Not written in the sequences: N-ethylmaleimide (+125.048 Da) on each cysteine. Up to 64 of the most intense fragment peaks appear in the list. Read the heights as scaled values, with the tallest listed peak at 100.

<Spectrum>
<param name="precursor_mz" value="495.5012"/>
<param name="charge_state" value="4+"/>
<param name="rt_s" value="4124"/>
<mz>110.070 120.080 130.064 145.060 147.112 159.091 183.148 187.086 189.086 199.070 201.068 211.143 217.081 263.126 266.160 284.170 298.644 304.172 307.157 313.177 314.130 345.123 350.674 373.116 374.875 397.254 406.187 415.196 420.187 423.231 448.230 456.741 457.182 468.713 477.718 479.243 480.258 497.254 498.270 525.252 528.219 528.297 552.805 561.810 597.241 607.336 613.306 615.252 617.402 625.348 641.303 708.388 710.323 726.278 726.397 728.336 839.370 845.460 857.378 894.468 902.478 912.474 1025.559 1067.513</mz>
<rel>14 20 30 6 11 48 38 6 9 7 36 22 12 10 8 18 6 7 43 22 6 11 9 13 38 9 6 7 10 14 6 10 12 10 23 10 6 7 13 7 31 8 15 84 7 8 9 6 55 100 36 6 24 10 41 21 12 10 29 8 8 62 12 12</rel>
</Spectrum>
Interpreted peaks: 147.112 y1 +K, 284.170 y2 +H, 397.254 y3 +L, 528.297 y4 +M, 625.348 y5 +P, 313.177 y5(2+), 726.397 y6 +T, 912.474 y7 +W, 456.741 y7(2+), 1025.559 y8 +L, 561.810 y9(2+) +P, 374.875 y9(3+), 457.182 b4, 528.219 b5 +A, 641.303 b6 +L, 728.336 b7 +S, 857.378 b8 +E, 477.718 b9(2+) +P, 1067.513 b10 +L, 266.160 y2-18, 708.388 y6-18, 894.468 y7-18, 448.230 y7-17(2+), 552.805 y9-18(2+), 187.086 b2-18, 710.323 b7-18, 839.370 b8-18, 420.187 b8-18(2+), 468.713 b9-18(2+), 525.252 b10-18(2+), 613.306 a6, 183.148 internal PL-28, 189.086 internal SE-28, 199.070 internal SE-18, 211.143 internal PL, 217.081 internal SE, 479.243 internal PMLH, 498.270 internal PLWT, 110.070 imm H, 120.080 imm F, 159.091 imm W
Proposed peptide: FGHDALSEPLWTPMLHK (prob. 0.99)
Precursor error: -0.7 ppm
Matched intensity: 74%
Cleavages seen: 13 of 16
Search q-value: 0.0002
Precursor neutral mass: 1977.976 Da
Likely co-fragmented peptide: SGCPFILK, charge 2, m/z 495.26; its peaks: 145.060 b2, 373.116 b3, 617.402 y5, 845.460 y6, 902.478 y7

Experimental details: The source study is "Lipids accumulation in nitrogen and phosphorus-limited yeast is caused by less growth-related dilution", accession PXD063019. Species listed for the study: Yarrowia lipolytica and Rhodotorula toruloides. Recorded for this sample: strain: IFO0880; material: cells; method: label-free data-dependent acquisition, Orbitrap Fusion Lumos. The proteins had been digested by trypsin. MS/MS fragmentation: HCD.